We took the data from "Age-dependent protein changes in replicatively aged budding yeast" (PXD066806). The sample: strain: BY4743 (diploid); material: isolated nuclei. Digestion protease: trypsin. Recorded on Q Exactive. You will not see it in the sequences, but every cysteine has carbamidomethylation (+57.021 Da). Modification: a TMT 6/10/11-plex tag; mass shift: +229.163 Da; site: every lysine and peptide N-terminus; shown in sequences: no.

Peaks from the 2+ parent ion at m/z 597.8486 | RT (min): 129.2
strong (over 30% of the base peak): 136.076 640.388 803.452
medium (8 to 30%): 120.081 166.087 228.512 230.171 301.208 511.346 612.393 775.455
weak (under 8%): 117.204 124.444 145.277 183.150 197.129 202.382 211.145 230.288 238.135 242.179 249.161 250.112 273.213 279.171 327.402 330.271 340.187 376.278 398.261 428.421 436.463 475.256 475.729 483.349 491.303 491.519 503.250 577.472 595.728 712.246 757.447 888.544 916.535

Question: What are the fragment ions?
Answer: 166.087 (y1 +F) | 279.171 (y2 +L) | 301.208 (b1 +A) | 398.261 (b2 +P) | 511.346 (b3 +I) | 640.388 (b4 +E) | 803.452 (b5 +Y) | 916.535 (b6 +L) | 273.213 (a1) | 483.349 (a3) | 612.393 (a4) | 775.455 (a5) | 888.544 (a6) | 183.150 (internal PI-CO) | 211.145 (internal PI) | 340.187 (internal PIE) | 503.250 (internal PIEY) | 120.081 (immonium F) | 136.076 (immonium Y) | 230.171 (tag ion)

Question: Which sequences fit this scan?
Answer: {"APIEYLLF": "99%"}

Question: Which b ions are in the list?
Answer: b1, b2, b3, b4, b5 and b6.

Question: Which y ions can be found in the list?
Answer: y1 and y2.

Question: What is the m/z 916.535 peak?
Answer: The ion b6 gives the peak at m/z 916.535; it corresponds to the first 6 residues (APIEYL), charge 1+.